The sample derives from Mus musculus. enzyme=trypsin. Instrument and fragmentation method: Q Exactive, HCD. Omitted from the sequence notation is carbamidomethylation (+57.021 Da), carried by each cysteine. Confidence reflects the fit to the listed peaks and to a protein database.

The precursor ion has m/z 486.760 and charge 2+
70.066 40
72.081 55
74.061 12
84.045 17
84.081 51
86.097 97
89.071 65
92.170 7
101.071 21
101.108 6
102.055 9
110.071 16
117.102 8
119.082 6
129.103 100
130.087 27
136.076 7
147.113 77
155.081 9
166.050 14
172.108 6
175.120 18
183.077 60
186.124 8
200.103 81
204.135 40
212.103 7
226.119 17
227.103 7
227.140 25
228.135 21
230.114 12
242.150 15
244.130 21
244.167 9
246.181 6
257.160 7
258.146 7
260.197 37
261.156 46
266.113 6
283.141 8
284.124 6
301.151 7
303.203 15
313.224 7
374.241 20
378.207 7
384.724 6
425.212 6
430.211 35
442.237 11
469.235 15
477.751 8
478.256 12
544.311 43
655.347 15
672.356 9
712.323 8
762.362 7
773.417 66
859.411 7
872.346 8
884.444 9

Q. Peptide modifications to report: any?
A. No.

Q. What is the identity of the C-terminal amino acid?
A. The residue is lysine (K).

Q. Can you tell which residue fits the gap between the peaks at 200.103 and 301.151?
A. The gap amounts to 101.048; the matching residue is threonine (T) at residue mass 101.048.

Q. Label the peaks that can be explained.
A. {"70.066": "immonium P", "72.081": "immonium V", "74.061": "immonium T", "84.045": "immonium Q-NH3", "84.081": "immonium K-NH3", "101.071": "immonium Q", "101.108": "immonium K", "129.103": "y1-H2O", "130.087": "y1-NH3", "147.113": "y1", "155.081": "internal GP", "172.108": "a2", "183.077": "b2-NH3", "186.124": "y2-H2O", "200.103": "b2", "204.135": "y2", "212.103": "internal QT-H2O", "226.119": "internal SVG-H2O", "230.114": "internal QT", "244.130": "internal SVG", "283.141": "b3-H2O", "284.124": "b3-NH3", "301.151": "b3", "303.203": "y3", "378.207": "y8-H2O 2+", "442.237": "y9-H2O 2+", "477.751": "precursor-H2O 2+", "544.311": "y6", "655.347": "y7-NH3", "773.417": "y8", "884.444": "y9-NH3"}

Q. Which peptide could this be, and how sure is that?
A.
#1 AQTQGPSVGK, probability 0.99

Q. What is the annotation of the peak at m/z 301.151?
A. mz=301.151; ion=b3; description=the first 3 residues (AQT), charge 1+

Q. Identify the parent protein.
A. Microtubule-associated protein tau (Mapt, P10637), residues 310 to 319.